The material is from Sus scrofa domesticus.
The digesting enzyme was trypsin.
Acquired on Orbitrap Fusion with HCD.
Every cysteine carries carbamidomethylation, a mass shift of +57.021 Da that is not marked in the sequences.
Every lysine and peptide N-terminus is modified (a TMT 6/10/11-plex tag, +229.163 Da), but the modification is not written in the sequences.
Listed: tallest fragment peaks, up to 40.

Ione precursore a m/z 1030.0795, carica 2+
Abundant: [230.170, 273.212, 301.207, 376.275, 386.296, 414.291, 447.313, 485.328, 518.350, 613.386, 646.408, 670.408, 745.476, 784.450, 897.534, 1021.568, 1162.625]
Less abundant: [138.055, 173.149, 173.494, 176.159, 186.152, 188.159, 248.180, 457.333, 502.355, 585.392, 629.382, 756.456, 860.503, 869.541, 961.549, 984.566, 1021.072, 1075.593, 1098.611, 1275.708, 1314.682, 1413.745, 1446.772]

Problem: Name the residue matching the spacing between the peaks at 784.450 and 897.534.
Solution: The residue mass of leucine or isoleucine (L/I) is 113.084, which matches the gap of 113.084.

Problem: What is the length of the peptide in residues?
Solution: Peptide length = 16 residues.

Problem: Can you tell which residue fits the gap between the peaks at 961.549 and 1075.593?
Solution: Gap: 114.044 | Match: asparagine (N) | Residue mass: 114.043

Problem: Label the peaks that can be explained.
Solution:
* 376.275 = y1
* 447.313 = y2
* 518.350 = y3
* 646.408 = y4
* 745.476 = y5
* 860.503 = y6
* 961.549 = y7
* 1075.593 = y8
* 1162.625 = y9
* 1275.708 = y10
* 1446.772 = y12
* 301.207 = b1
* 414.291 = b2
* 485.328 = b3
* 613.386 = b4
* 670.408 = b5
* 784.450 = b6
* 897.534 = b7
* 984.566 = b8
* 1098.611 = b9
* 1314.682 = b11
* 1413.745 = b12
* 629.382 = y4-NH3
* 273.212 = a1
* 386.296 = a2
* 457.333 = a3
* 585.392 = a4
* 756.456 = a6
* 869.541 = a7
* 1021.072 = precursor-H2O²⁺
* 1021.568 = precursor-NH3²⁺
* 230.170 = whole tag

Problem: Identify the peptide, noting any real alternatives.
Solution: AIAQGNLSNTDVQAAK (confidence 99%)

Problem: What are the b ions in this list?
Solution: b1, b2, b3, b4, b5, b6, b7, b8, b9, b11 and b12.